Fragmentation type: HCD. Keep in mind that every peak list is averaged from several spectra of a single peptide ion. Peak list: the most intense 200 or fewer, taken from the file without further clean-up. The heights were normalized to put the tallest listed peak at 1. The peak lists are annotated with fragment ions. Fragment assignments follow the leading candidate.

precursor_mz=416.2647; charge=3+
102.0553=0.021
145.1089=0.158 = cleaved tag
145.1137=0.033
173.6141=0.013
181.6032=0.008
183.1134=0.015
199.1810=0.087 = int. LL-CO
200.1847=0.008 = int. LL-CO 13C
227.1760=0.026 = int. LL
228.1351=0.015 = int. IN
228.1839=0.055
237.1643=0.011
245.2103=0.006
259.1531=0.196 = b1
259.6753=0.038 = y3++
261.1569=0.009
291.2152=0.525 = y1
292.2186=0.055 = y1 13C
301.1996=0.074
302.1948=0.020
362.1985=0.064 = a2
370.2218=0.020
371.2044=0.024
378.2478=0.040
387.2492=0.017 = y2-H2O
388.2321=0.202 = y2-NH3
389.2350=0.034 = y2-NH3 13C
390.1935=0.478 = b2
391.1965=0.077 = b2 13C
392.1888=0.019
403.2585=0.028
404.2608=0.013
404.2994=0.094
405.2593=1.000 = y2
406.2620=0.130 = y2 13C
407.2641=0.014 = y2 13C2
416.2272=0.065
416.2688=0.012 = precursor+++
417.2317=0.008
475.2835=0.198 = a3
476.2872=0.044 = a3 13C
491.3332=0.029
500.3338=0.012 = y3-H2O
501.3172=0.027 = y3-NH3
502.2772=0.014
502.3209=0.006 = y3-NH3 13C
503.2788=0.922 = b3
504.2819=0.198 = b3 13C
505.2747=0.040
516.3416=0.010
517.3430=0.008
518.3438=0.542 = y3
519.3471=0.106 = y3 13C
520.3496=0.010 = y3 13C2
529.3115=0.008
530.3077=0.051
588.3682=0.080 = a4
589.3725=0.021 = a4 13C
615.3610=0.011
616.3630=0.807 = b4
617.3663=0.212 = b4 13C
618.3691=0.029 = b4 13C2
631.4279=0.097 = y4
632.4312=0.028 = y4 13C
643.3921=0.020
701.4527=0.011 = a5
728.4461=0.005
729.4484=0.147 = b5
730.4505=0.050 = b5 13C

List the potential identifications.
1) [iTRAQ4plex]-NMLLIINK[iTRAQ4plex]	99%

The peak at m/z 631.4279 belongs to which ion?
The peak at m/z 631.4279 comes from y4, that is, the last 4 residues (IINK), charge 1+.

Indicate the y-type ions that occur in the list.
y1, y2, y3 and y4.

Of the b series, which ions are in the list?
b1, b2, b3, b4 and b5.